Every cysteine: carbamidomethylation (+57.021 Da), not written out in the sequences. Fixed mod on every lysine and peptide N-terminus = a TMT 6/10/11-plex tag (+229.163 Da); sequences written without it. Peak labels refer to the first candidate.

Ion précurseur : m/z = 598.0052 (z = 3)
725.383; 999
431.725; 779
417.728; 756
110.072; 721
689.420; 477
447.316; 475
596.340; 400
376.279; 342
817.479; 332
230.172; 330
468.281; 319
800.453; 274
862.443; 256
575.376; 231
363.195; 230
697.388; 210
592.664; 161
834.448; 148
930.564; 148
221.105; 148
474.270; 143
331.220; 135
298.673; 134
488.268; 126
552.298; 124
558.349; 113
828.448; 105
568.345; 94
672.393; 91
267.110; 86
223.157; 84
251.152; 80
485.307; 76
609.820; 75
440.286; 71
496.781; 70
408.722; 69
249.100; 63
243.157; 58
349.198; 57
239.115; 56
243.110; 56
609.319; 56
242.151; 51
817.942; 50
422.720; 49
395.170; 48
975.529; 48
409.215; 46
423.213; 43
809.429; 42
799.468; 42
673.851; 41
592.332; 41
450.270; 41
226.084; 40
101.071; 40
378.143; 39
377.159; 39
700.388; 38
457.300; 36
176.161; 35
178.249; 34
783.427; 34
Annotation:
376.279,y1 +K
447.316,y2 +A
575.376,y3 +Q
689.420,y4 +N
817.479,y5 +Q
930.564,y6 +L
331.220,b1 +T
468.281,b2 +H
596.340,b3 +Q
298.673,b3++
725.383,b4 +E
363.195,b4++
862.443,b5 +H
431.725,b5++
975.529,b6 +L
488.268,b6++
552.298,b7++ +Q
609.319,b8++ +N
558.349,y3-NH3
672.393,y4-NH3
800.453,y5-NH3
450.270,b2-H2O
422.720,b5-H2O++
423.213,b5-NH3++
440.286,a2
568.345,a3
697.388,a4
834.448,a5
592.332,p-NH3+++
223.157,int. HL-CO
239.115,int. EH-CO
242.151,int. LQ
243.110,int. QN
249.100,int. EH-H2O
251.152,int. HL
267.110,int. EH
377.159,int. HQE-H2O
395.170,int. HQE
101.071,imm Q
110.072,imm H
230.172,tag ion
609.820,b8++ M+1
Proposed sequence: THQEHLQNQAK (prob. 99%)
Mods: only the fixed ones; Share of listed intensity explained: 80%; Protein: Endolytic murein transglycosylase (mltG, B8FQB6); Residues: 328-338; Species: Desulfitobacterium hafniense; Neutral mass: 1790.994 Da; Order not shown by the fragments: none

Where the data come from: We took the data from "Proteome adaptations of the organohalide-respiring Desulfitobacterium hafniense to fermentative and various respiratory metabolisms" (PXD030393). Material from Desulfitobacterium hafniense DCB-2 was analysed. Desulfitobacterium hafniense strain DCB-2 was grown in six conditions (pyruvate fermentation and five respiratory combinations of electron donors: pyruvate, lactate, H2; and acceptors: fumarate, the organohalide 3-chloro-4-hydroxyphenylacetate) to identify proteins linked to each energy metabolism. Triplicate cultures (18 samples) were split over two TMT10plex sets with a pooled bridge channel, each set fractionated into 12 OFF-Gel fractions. Experimental condition: strain: DCB-2; material: cells; extract: OFF-Gel peptide fraction; fraction: 09. Protein digestion was performed with trypsin. Acquisition details: instrument Orbitrap Fusion Lumos, fragmentation HCD.